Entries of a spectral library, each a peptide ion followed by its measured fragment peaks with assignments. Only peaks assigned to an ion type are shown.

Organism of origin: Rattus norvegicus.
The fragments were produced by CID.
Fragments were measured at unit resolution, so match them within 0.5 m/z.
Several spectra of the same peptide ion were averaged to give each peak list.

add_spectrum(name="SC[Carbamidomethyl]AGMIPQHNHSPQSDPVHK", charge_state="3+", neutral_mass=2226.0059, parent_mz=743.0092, ions=[(358.10, 53, "b4-H2O"), (462.20, 89, "y4-H2O"), (480.40, 357, "y4"), (481.40, 100, "y4 isotope"), (489.20, 116, "b5-H2O"), (507.00, 80, "b5"), (620.20, 110, "b6"), (660.70, 248, "b12++ or y18+++"), (709.40, 75, "b13++"), (714.10, 72, "y19+++"), (804.60, 999, "y14++"), (860.80, 249, "y15++"), (874.60, 664, "b16++"), (907.40, 164, "y8"), (908.40, 74, "y8 isotope"), (926.70, 99, "y16++"), (955.10, 307, "y17++"), (972.70, 134, "b18++"), (990.70, 468, "y18++"), (1040.90, 87, "b19++")])
Estimated confidence: 0.99